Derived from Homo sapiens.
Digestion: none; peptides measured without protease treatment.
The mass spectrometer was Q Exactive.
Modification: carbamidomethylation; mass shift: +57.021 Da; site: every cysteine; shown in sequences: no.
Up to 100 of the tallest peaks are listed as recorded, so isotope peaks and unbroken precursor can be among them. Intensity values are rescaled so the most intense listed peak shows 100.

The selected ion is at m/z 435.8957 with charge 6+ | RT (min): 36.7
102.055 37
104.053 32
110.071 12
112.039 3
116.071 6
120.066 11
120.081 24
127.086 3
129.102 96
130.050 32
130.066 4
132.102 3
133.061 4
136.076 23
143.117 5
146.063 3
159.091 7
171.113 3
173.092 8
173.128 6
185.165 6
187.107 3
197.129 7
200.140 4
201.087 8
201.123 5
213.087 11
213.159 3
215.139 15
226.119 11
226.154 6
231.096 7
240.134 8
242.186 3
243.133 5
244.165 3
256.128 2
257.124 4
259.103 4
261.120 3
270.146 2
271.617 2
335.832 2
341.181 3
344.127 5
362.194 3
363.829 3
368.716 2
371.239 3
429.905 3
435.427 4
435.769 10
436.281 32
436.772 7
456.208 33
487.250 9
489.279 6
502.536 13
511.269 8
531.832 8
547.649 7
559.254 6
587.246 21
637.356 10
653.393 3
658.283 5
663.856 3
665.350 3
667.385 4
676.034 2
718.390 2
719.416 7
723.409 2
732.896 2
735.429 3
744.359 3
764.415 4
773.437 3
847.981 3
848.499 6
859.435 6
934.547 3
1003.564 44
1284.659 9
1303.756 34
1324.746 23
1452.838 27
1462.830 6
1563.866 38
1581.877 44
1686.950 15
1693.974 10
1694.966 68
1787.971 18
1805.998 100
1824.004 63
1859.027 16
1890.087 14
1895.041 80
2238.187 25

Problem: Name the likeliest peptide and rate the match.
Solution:
* [Acetyl]-SDKPDMAEIEKFDKSKLKKTET: 0.90
* SDK[Acetyl]PDMAEIEKFDKSKLKKTET: 0.05
The site of the modification is ambiguous.

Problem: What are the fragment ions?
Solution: a1 (102.06), immonium M (104.05), y1 (120.07), immonium F (120.08), b1 (130.05), AE-CO internal (173.09), AE internal (201.09), PD internal (213.09), EI-CO internal (215.14), KP internal (226.15), y2-H2O (231.10), KL internal (242.19), EI internal (243.13), DKP internal (341.18), PDM internal (344.13), DKPD internal (456.21), y9(2+) (531.83), y17(3+) (676.03), y6 (719.42), y14(2+) (847.98), y8 (934.55), y11 (1324.75), y12 (1452.84), y13-H2O (1563.87), y13 (1581.88), y14 (1694.97), y15-H2O (1806.00), y15 (1824.00), y16 (1895.04), y19 (2238.19)